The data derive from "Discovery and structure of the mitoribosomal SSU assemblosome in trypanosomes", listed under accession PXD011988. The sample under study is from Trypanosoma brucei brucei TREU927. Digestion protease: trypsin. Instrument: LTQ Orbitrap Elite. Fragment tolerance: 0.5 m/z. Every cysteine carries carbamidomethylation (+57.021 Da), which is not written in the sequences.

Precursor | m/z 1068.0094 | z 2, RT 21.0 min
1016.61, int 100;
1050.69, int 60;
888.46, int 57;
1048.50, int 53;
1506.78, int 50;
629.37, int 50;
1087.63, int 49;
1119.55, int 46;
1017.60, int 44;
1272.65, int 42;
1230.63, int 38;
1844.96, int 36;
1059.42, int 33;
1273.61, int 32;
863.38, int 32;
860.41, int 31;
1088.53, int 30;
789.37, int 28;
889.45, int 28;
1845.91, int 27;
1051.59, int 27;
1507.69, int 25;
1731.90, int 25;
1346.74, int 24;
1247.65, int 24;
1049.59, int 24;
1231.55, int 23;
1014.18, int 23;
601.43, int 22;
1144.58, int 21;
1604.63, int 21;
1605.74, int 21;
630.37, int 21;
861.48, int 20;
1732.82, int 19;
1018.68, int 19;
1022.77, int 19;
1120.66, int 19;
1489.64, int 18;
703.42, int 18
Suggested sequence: MREIVCVQAGQCGNQIGSK
Assignment confidence: firm
Other possibilities: none close
PTMs: only the fixed ones | Calculated monoisotopic mass: 2134.0082 Da | Bond coverage: 11 of 18 | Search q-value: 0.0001 | Source protein: Tubulin beta chain (TB927.1.2330, Q4GYY6) | Organism: Trypanosoma brucei | Neutral mass: 2134.004 Da
Peak identities: 1016.61 [b(8)], 888.46 [b(7)], 1048.50 [y(10)], 1506.78 [y(14)], 629.37 [b(5)], 1087.63 [b(9)], 1119.55 [y(11)], 1017.60 [b(8) isotope], 1272.65 [b(11)], 1230.63 [y(12)-NH3], 1844.96 [b(16)], 1059.42 [prec-H2O++], 1273.61 [b(11) isotope], 863.38 [y(8)], 860.41 [y(16)++ or a(7)], 1088.53 [b(9) isotope], 789.37 [b(6)], 889.45 [b(7) isotope], 1845.91 [b(16) isotope], 1507.69 [y(14) isotope], 1731.90 [b(15)], 1346.74 [y(13)], 1247.65 [y(12)], 1049.59 [y(10) isotope], 1231.55 [y(12)-NH3 isotope], 601.43 [a(5)], 1144.58 [b(10)], 630.37 [b(5) isotope], 1732.82 [b(15) isotope], 1120.66 [y(11) isotope], 1489.64 [b(13)], 703.42 [y(7)]